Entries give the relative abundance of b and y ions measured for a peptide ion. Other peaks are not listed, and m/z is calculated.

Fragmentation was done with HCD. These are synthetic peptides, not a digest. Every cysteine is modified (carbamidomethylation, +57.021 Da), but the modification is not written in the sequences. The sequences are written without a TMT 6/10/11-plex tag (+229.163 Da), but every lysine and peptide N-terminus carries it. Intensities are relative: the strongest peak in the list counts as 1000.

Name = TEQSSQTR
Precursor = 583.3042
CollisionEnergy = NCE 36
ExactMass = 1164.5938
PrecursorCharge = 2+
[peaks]
175.119 [1000] y1
276.167 [60] y2
331.218 [370] b1
460.260 [670] b2
578.289 [250] y5
588.319 [590] b3
675.351 [740] b4
706.348 [730] y6
762.383 [600] b5
835.390 [610] y7
890.442 [770] b6
991.489 [460] b7
//

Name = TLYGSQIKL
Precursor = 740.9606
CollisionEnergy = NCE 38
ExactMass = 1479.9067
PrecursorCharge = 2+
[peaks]
331.218 [1000] b1
444.302 [730] b2
489.360 [600] y2
602.444 [250] y3
607.365 [360] b3
664.387 [170] b4
675.413 [330] b8^2
730.502 [110] y4
751.419 [160] b5
817.534 [120] y5
874.556 [350] y6
879.477 [340] b6
992.561 [190] b7
1037.619 [290] y7
1150.703 [180] y8
//

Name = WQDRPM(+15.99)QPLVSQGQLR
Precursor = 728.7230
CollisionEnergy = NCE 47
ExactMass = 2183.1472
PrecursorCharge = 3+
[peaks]
175.119 [1000] y1
288.203 [100] y2
394.225 [200] y7^2
408.222 [170] b4^2
416.250 [430] b1
530.266 [50] b6^2
544.308 [330] b2
594.295 [110] b7^2
601.342 [100] y5
642.821 [40] b8^2
659.335 [740] b3
685.366 [40] y12^2
688.374 [250] y6
699.364 [40] b9^2
787.442 [180] y7
815.436 [40] b4
856.443 [30] b12^2
900.526 [90] y8
997.579 [320] y9
1125.637 [40] y10
//